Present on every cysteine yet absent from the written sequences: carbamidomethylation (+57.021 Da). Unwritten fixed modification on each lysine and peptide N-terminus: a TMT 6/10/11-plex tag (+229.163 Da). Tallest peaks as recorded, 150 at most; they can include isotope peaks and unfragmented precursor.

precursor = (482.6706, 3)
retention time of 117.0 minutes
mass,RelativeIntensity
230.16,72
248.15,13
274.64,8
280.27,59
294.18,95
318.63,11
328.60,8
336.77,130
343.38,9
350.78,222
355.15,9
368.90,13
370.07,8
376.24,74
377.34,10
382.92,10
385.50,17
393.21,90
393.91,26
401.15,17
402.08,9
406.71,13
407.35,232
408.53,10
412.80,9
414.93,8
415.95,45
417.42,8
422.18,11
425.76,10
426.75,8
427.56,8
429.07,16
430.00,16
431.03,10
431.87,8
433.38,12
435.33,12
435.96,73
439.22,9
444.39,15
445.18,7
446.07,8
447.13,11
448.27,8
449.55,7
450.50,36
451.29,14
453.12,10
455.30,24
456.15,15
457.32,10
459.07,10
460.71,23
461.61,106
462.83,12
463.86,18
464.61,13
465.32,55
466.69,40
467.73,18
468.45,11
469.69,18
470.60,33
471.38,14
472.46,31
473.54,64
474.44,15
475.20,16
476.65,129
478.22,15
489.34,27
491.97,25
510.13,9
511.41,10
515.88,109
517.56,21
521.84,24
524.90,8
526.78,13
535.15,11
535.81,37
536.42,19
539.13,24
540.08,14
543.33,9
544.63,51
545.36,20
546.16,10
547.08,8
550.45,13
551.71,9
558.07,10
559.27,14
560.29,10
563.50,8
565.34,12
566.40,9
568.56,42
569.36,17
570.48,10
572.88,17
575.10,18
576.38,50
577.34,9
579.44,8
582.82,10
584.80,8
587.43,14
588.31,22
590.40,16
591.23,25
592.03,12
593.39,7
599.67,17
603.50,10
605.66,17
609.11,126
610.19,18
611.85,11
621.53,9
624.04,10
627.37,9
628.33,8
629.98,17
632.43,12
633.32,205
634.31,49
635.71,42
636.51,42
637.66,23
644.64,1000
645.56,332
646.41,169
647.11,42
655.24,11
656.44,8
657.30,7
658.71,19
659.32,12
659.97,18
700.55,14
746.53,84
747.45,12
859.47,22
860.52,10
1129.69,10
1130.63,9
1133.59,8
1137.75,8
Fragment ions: 376.24 [y1+]; 489.34 [y2+]; 576.38 [y3+]; 633.32 [y4+]; 746.53 [y5+]; 859.47 [y6+]; 294.18 [b1++]; 350.78 [b2++]; 407.35 [b3++]; 435.96 [b4++]; 535.81 [b6++]; 476.65 [prec-H2O+++]; 377.34 [y1+ M+1]; 577.34 [y3+ M+1]; 634.31 [y4+ M+1]; 747.45 [y5+ M+1]; 860.52 [y6+ M+1]
ID: KIIGSLK, probability 0.99
Modifications: only the fixed ones | Monoisotopic mass: 1444.9950 Da | Explained intensity: 25% | Bond coverage: 6 of 6 | Order not shown by the fragments: none

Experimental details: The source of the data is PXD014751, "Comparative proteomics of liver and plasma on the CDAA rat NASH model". In terms of species, the sample is from Rattus norvegicus. The digest was prepared with trypsin. Instrument: Orbitrap Fusion Lumos (fragmentation by CID). The fragment scans are low resolution (about ±0.5 m/z).